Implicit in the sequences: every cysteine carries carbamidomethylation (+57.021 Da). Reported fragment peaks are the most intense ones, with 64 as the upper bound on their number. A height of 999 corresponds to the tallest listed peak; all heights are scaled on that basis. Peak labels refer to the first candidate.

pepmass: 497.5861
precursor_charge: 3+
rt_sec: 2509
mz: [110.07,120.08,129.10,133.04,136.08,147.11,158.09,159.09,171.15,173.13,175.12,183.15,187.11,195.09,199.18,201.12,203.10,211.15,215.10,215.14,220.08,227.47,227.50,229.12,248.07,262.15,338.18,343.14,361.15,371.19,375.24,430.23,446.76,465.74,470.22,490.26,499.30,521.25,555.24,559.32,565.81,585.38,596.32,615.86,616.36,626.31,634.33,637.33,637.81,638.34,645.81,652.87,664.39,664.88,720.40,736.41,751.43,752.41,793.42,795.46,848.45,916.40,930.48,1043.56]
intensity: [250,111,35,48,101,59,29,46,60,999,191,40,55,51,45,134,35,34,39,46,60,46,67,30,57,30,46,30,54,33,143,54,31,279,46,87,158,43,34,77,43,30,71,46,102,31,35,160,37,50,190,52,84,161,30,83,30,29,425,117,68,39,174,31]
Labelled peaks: {"110.07": "imm(H)", "120.08": "imm(F)", "133.04": "imm(C(cam))", "158.09": "y1-NH3", "173.13": "a2", "175.12": "y1", "195.09": "internal HG", "201.12": "b2", "229.12": "internal DL", "248.07": "internal CS", "262.15": "y2", "338.18": "internal SLH", "343.14": "b3-H2O", "361.15": "b3", "375.24": "y3", "465.74": "y8++", "490.26": "y4", "565.81": "y10++", "637.33": "y5", "645.81": "y11++", "736.41": "y6", "793.42": "y7", "930.48": "y8", "1043.56": "y9"}
First choice: SLCSLHGVFDLSR 99%
Chemical formula: C64H103N19O20S; Intensity explained: 62%; Bond coverage: 11 of 12; Precursor neutral mass: 1489.736 Da; Order taken from the database: S1-L2

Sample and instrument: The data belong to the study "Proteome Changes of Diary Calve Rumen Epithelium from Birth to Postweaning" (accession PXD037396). Species: Bos taurus. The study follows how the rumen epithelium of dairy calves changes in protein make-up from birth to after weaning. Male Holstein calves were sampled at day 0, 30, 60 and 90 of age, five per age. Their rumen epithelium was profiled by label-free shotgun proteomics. Recorded for this sample: strain: Holstein; material: rumen epithelium. enzyme=trypsin. The measurements used Q Exactive HF as the mass spectrometer and HCD for fragmentation.